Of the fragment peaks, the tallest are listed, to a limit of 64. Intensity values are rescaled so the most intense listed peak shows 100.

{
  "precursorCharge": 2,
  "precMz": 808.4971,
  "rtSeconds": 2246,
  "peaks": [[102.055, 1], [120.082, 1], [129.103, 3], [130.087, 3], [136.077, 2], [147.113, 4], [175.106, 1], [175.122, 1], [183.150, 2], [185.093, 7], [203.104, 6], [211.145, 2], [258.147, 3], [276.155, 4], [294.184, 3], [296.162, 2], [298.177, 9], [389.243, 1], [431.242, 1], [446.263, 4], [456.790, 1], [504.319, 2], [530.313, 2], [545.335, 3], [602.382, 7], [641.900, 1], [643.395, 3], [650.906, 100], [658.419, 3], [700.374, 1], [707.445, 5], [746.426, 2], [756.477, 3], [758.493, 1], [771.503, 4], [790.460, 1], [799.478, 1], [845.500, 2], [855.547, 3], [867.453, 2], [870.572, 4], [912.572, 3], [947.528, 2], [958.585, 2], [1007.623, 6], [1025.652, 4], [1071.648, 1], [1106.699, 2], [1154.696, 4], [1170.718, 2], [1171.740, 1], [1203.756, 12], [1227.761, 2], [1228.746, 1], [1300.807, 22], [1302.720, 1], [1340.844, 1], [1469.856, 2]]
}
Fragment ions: 147.113 [y1 +K] | 276.155 [y2 +E] | 389.243 [y3 +L] | 446.263 [y4 +G] | 545.335 [y5 +V] | 658.419 [y6 +I] | 771.503 [y7 +I] | 870.572 [y8 +V] | 1007.623 [y9 +H] | 504.319 [y9^2+] | 1106.699 [y10 +V] | 1203.756 [y11 +P] | 602.382 [y11^2+] | 1300.807 [y12 +P] | 650.906 [y12^2+] | 707.445 [y13^2+ +L] | 203.104 [b2 +TT] | 746.426 [b7] | 845.500 [b8 +V] | 958.585 [b9 +I] | 1071.648 [b10 +I] | 1170.718 [b11 +V] | 1227.761 [b12 +G] | 1340.844 [b13 +L] | 1469.856 [b14 +E] | 129.103 [y1-18] | 130.087 [y1-17] | 258.147 [y2-18] | 641.900 [y12-18^2+] | 185.093 [b2-18] | 298.177 [b3-18] | 175.106 [a2] | 799.478 [precursor-18^2+] | 183.150 [internal LP-28] | 211.145 [internal LP] | 294.184 [internal PPV] | 431.242 [internal PPVH] | 530.313 [internal PPVHV] | 643.395 [internal PPVHVI] | 102.055 [Imm-E]
Candidates: {"TTLPPVHVIIVGLEK": 0.99}
Modifications: none
Precursor error: +5.4 ppm
Explained intensity: 87%
Cleavages seen: 13 of 14
Protein: Iron-sulfur cluster-binding protein (SAMN02745219_00336, A0A1M6B7J8)
Residues: 224-238
Neutral mass: 1614.980 Da

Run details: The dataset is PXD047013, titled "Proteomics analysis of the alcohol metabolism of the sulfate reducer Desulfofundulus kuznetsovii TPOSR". Species of origin: Desulfofundulus sp. TPOSR. Sample conditions: strain: TPOSR (DSM 110707); genome: GCF_011393055.1; material: cells; treatment: lactate (20 mM) as electron donor; time: mid-exponential phase. Peptides were generated by digestion with trypsin. Instrument = Orbitrap Exploris 480; fragmentation = HCD.